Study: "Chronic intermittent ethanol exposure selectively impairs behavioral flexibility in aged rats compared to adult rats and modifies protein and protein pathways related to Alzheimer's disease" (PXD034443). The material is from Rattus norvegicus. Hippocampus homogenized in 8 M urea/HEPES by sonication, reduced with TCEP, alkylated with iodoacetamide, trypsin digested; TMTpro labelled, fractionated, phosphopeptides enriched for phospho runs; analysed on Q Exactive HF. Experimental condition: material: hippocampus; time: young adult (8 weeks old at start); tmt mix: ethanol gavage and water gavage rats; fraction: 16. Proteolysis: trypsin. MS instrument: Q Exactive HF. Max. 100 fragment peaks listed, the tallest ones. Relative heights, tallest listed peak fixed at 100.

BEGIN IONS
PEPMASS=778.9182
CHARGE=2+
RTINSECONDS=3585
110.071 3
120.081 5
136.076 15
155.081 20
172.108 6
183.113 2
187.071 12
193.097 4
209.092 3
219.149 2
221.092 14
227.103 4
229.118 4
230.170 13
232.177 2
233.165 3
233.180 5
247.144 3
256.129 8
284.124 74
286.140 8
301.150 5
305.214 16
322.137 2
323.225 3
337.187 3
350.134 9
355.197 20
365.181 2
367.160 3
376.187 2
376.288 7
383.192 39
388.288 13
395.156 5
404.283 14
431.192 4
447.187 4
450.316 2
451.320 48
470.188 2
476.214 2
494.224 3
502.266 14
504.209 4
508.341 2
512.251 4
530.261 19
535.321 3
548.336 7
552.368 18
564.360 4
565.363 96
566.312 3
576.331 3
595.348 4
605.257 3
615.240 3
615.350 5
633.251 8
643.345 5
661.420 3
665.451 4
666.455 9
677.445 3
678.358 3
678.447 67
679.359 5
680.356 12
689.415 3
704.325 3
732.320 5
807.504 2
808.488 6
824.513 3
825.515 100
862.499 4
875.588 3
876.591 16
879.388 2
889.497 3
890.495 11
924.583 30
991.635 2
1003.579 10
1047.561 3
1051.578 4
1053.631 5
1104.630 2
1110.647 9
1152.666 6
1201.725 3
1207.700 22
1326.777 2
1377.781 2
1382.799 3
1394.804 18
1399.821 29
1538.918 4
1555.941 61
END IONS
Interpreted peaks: 451.320 (y1 +K[+304.2071]), 565.363 (y2 +N), 678.447 (y3 +I), 825.515 (y4 +F), 924.583 (y5 +V), 1053.631 (y6 +E), 1110.647 (y7 +G), 1207.700 (y8 +P), 221.092 (b2 +YG), 350.134 (b3 +E), 447.187 (b4 +P), 504.209 (b5 +G), 633.251 (b6 +E), 732.320 (b7 +V), 879.388 (b8 +F), 548.336 (y2-NH3), 661.420 (y3-NH3), 807.504 (y4-H2O), 808.488 (y4-NH3), 595.348 (y8-H2O²⁺), 615.240 (b6-H2O), 193.097 (a2), 322.137 (a3), 476.214 (a5), 605.257 (a6), 704.325 (a7), 155.081 (int. PG), 187.071 (int. GE), 209.092 (int. EP-H2O), 219.149 (int. VF-CO), 227.103 (int. EP), 229.118 (int. EV), 247.144 (int. VF), 284.124 (int. GEP), 286.140 (int. GEV), 376.187 (int. EVF), 383.192 (int. PGEV), 530.261 (int. PGEVF), 643.345 (int. PGEVFI), 120.081 (imm F), 136.076 (imm Y), 305.214 (tag ion)
ID: YGEPGEVFINK[+304.2071] 99%
Mass error: +0.7 ppm
Intensity explained: 63%
Bonds covered: 9 of 10
Protein: Splicing factor proline and glutamine rich (Sfpq, A0ABZ3NND6)
Protein positions: 333-343
Organism: Rattus norvegicus